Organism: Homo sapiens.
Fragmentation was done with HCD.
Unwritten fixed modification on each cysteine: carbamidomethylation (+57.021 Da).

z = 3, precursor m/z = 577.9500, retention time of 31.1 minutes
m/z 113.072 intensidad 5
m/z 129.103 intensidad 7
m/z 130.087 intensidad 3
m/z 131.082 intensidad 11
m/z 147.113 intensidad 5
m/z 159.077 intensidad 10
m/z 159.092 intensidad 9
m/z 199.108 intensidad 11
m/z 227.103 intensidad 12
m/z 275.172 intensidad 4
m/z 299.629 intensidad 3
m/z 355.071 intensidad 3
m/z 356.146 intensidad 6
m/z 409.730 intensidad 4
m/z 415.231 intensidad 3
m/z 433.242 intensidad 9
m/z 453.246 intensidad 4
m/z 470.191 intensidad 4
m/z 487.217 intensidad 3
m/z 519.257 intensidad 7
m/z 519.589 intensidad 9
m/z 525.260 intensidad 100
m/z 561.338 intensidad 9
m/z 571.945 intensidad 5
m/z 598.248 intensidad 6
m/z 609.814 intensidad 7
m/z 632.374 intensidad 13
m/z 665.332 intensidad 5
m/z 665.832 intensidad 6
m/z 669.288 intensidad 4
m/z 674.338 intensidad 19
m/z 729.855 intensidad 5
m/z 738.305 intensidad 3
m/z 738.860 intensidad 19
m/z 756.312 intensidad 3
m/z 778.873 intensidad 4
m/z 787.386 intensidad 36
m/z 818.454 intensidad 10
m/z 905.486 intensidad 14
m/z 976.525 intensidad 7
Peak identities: 147.113: y_1; 275.172: y_3; 433.242: y_5; 561.338: y_6; 632.374: y_7; 818.454: y_8; 409.730: y_8++; 905.486: y_9; 453.246: y_9++; 976.525: y_10; 609.814: y_12++; 674.338: y_13++; 738.860: y_14++; 787.386: y_15++; 525.260: y_15+++; 159.077: b_2; 756.312: b_7; 129.103: y_1-H2O; 130.087: y_1-NH3; 415.231: y_5-H2O; 665.332: y_13-H2O++; 729.855: y_14-H2O++; 778.873: y_15-NH3++; 738.305: b_7-H2O; 131.082: a_2; 571.945: precursor-H2O+++; 199.108: internal-TP; 227.103: internal-PE; 356.146: internal-PEE; 470.191: internal-PEEN; 598.248: internal-PEENQ; 669.288: internal-PEENQA; 159.092: imm. W; 665.832: y_13-H2O++ isotope
Peptide matches:
1. GTPEENQASWAKSAGAK 99%
Modified residues: none; Molecular formula: C73H114N22O27; Calculated mass: 1730.8224 Da; Precursor mass error: +3.3 ppm; Share of listed intensity explained: 93%; Bonds covered: 12 of 16; From protein: Jupiter microtubule associated homolog 1 (JPT1, Q9UK76); Residues: 53-69; Taxon: Homo sapiens